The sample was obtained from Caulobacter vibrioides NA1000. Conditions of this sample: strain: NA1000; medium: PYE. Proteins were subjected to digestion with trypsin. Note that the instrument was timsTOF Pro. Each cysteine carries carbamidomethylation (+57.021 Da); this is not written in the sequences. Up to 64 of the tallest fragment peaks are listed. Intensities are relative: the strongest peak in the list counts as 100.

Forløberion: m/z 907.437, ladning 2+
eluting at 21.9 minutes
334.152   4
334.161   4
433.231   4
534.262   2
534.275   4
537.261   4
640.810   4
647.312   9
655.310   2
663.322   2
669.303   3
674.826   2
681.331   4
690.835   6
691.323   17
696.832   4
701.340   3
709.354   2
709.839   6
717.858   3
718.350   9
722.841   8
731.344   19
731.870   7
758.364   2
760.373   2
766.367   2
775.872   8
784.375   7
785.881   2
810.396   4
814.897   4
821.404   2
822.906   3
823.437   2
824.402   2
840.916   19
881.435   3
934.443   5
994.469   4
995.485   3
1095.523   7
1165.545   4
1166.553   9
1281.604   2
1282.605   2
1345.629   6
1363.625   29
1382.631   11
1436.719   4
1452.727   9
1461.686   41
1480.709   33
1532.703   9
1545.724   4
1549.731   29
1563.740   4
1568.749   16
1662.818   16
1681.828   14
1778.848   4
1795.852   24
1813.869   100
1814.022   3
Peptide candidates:
1. AVHTGSQQANTANTVSLD, high
Modifications: none
Molecular formula: C73H120N24O30
Theoretical neutral mass: 1812.8602 Da
Cleavages seen: 10 of 17
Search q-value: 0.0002
From protein: TonB-dependent receptor (CCNA_03023, A0A0H3CAJ6)
Specificity: one end was not made by the enzyme
Residues the ladder does not order: A1-Q7, Q8-A9
What each peak is: 1813.869 precursor, 1480.709 b15, 1363.625 b14-H2O, 1549.731 b16-H2O, 840.916 b17++, 691.323 b14++, 1662.818 b17-H2O, 1166.553 b12, 1095.523 b11, 784.375 b16++, 934.443 y9, 994.469 b10, 334.161 y3, 433.231 y4, 534.275 y5, 681.331 b7, 701.340 y7-H2O, 663.322 b7-H2O